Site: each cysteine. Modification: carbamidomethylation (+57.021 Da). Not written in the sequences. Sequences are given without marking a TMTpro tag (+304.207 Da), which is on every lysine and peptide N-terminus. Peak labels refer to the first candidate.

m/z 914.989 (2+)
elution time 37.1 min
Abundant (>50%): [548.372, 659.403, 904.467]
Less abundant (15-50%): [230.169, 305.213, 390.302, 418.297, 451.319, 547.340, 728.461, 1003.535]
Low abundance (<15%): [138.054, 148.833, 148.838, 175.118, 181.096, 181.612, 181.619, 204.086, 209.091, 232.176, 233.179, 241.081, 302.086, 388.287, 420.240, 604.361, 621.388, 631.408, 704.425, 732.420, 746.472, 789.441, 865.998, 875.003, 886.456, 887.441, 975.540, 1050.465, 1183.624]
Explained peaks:
- intact tag, 305.213
- a1, 390.302
- b1, 418.297
- y1, 451.319
- b2, 547.340
- y2, 548.372
- b3, 604.361
- y3-H3PO4, 631.408
- a4, 704.425
- y4-H3PO4, 728.461
- b4, 732.420
- b5, 789.441
- prec-H3PO4^2, 865.998
- b6-H2O, 886.456
- b6-NH3, 887.441
- b6, 904.467
- a7, 975.540
- b7, 1003.535
- b9-H3PO4, 1183.624
Matches:
#1 LEGQGDVPT(+79.97)PK: 99%
Mods: phosphorylation on T9; Intensity explained: 70%; Bond coverage: 9 of 10; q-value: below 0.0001; Species: Homo sapiens; Stretches of unproven order: P8-T9

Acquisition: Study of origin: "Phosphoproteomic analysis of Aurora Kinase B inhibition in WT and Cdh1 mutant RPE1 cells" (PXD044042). The sample was obtained from Homo sapiens. Conditions of this sample: strain: RPE1; material: cells; tmt mix: wild type and Cdh1 mutant, barasertib and untreated. Digestion was done with trypsin. Instrument: Orbitrap Eclipse (fragmentation by HCD).